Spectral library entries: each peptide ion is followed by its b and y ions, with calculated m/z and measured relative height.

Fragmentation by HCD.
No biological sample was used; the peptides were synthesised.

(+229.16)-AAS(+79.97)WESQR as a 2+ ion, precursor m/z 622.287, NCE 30
175.119(63.0) y1
301.207(30.0) b1
303.178(20.0) y2
372.244(25.0) b2
390.210(100.0) y3
519.252(15.0) y4
539.243(5.0) b3
705.331(67.0) y5
854.365(23.0) b5
872.330(5.0) y6
1069.455(3.0) b7

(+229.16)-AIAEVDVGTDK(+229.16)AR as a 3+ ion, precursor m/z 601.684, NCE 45
175.119(64.0) y1
246.156(9.0) y2
301.207(98.0) b1
302.211(50.0) y3^2
410.248(3.0) y5^2
414.291(60.0) b2
438.759(5.0) y6^2
485.328(65.0) b3
488.293(53.0) y7^2
595.341(3.0) y9^2
603.414(23.0) y3
614.371(100.0) b4
695.380(8.0) y11^2
713.440(15.0) b5
718.441(4.0) y4
751.922(3.0) y12^2
814.967(3.0) b12^2
828.466(71.0) b6
876.510(21.0) y6
975.578(26.0) y7
984.556(4.0) b8
1090.605(16.0) y8
1189.674(9.0) y9
1318.716(5.0) y10
1389.754(8.0) y11

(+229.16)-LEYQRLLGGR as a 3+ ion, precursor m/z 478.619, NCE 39
175.119(47.0) y1
201.627(4.0) y4^2
232.140(7.0) y2
289.162(58.0) y3
336.219(7.0) y6^2
343.254(26.0) b1
400.248(4.0) y7^2
402.246(71.0) y4
460.264(44.0) b5^2
472.297(100.0) b2
481.780(57.0) y8^2
515.330(62.0) y5
516.806(11.0) b6^2
546.301(23.0) y9^2
573.348(10.0) b7^2
601.858(18.0) b8^2
630.369(40.0) b9^2
635.360(40.0) b3
763.419(13.0) b4

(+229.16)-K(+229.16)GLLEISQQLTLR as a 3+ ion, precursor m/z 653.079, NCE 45
175.119(58.0) y1
288.203(11.0) y2
294.218(8.0) b1^2
322.728(31.0) b2^2
379.270(51.0) b3^2
389.251(10.0) y3
435.812(33.0) b4^2
500.334(100.0) b5^2
502.335(11.0) y4
556.876(29.0) b6^2
587.428(9.0) b1
600.392(28.0) b7^2
630.393(10.0) y5
644.450(10.0) b2
664.421(13.0) b8^2
728.450(6.0) b9^2
757.534(11.0) b3
758.452(8.0) y6
845.484(29.0) y7
870.618(9.0) b4
958.568(20.0) y8
999.660(17.0) b5
1087.611(13.0) y9
1112.744(3.0) b6
1199.776(3.0) b7
1200.695(10.0) y10
1313.779(2.0) y11
1327.835(2.0) b8
1370.800(10.0) y12

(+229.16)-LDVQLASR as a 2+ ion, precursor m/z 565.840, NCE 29
175.119(50.0) y1
343.254(25.0) b1
458.281(100.0) b2
673.399(100.0) y6
685.408(50.0) b4
788.426(25.0) y7
798.492(25.0) b5
869.529(25.0) b6
956.561(25.0) b7

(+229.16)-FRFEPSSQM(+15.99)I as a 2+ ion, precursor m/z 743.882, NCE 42
132.102(27.0) y1
279.137(27.0) y2
377.239(24.3) b1
453.755(31.1) b5^2
497.271(40.6) b6^2
533.340(29.7) b2
540.787(60.8) b7^2
604.817(100.0) b8^2
678.334(5.4) b9^2
680.408(8.1) b3
809.451(51.4) b4
906.503(2.7) b5
993.536(13.5) b6
1080.568(28.4) b7
1208.626(14.9) b8

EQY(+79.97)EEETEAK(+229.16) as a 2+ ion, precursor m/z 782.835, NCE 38
258.108(19.0) b2
376.276(92.0) y1
447.313(100.0) y2
501.138(7.0) b3
576.355(60.0) y3
677.403(80.0) y4
806.446(51.0) y5
935.488(29.0) y6
1064.531(18.0) y7
1307.561(8.0) y8

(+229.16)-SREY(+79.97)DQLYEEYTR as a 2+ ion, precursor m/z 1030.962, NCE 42
175.119(100.0) y1
276.167(24.0) y2
317.202(20.0) b1
439.230(57.0) y3
473.303(24.0) b2
544.734(48.0) b6^2
551.264(5.0) y8^2
568.273(43.0) y4
601.276(26.0) b7^2
602.346(9.0) b3
682.808(11.0) b8^2
697.315(15.0) y5
747.329(15.0) b9^2
811.850(6.0) b10^2
845.376(7.0) b4
860.378(14.0) y6
960.403(44.0) b5
973.463(27.0) y7
1088.461(10.0) b6
1101.521(50.0) y8
1201.545(7.0) b7
1216.548(5.0) y9
1493.651(3.0) b9

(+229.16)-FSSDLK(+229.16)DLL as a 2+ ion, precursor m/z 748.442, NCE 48
132.102(2.0) y1
245.186(2.0) y2
377.239(42.0) b1
464.271(20.0) b2
473.295(7.0) y6^2
551.303(9.0) b3
568.839(2.0) b6^2
626.353(11.0) b7^2
666.330(100.0) b4
717.471(10.0) y4
779.414(11.0) b5
830.555(9.0) y5
945.582(2.0) y6
1119.646(2.0) y8